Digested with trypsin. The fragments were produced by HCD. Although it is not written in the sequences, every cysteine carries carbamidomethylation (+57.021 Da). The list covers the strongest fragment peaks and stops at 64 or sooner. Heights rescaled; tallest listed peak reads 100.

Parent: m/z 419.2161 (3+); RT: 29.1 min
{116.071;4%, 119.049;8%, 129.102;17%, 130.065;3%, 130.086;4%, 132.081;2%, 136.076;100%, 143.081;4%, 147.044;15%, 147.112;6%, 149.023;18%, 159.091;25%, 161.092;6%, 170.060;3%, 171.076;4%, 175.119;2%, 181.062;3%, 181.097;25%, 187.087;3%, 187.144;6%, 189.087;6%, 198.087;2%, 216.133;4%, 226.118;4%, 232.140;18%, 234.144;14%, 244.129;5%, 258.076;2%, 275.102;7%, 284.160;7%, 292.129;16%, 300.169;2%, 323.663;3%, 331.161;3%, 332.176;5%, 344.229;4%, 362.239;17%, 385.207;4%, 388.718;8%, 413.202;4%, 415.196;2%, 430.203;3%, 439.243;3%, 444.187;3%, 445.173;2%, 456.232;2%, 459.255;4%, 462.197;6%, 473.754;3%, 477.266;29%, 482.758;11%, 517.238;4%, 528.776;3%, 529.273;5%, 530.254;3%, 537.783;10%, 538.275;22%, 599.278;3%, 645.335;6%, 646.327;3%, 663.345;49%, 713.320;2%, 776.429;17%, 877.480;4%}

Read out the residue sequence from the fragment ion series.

Given a precursor m/z of 419.2161 and a charge of 3+, the neutral mass equals 1254.626 Da.

The y series is read from the C-terminus and starts from water plus a proton (19.018):
y1 147.112: +128.094 = K
y2 234.144: +87.032 = S
y3 362.239: +128.095 = K
y4 477.266: +115.027 = D
y5 663.345: +186.079 = W
y6 776.429: +113.084 = L/I
y7 877.480: +101.051 = T
Final y -> MH+: 378.15 = a gap, not read here

Partial sequence: <gap 378.15>TLWDKSK. Each L may be isoleucine.

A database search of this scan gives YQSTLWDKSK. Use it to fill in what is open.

378.15 = YQS (calculated 378.154)
Its calculated mass is 1254.624 Da, and the precursor gives 1254.626.

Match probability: 0.99
Fragment assignments: 147.112 = y1 | 234.144 = y2 | 362.239 = y3 | 477.266 = y4 | 663.345 = y5 | 332.176 = y5++ | 776.429 = y6 | 388.718 = y6++ | 877.480 = y7 | 439.243 = y7++ | 482.758 = y8++ | 292.129 = b2 | 129.102 = y1-H2O | 130.086 = y1-NH3 | 216.133 = y2-H2O | 344.229 = y3-H2O | 459.255 = y4-H2O | 645.335 = y5-H2O | 323.663 = y5-NH3++ | 473.754 = y8-H2O++ | 537.783 = y9-H2O++ | 538.275 = y9-NH3++ | 275.102 = b2-NH3 | 462.197 = b4-H2O | 161.092 = ST-CO internal | 171.076 = ST-H2O internal | 189.087 = ST internal | 244.129 = DK internal | 300.169 = LW internal | 331.161 = DKS internal | 415.196 = LWD internal | 517.238 = WDKS internal | 136.076 = immonium Y | 159.091 = immonium W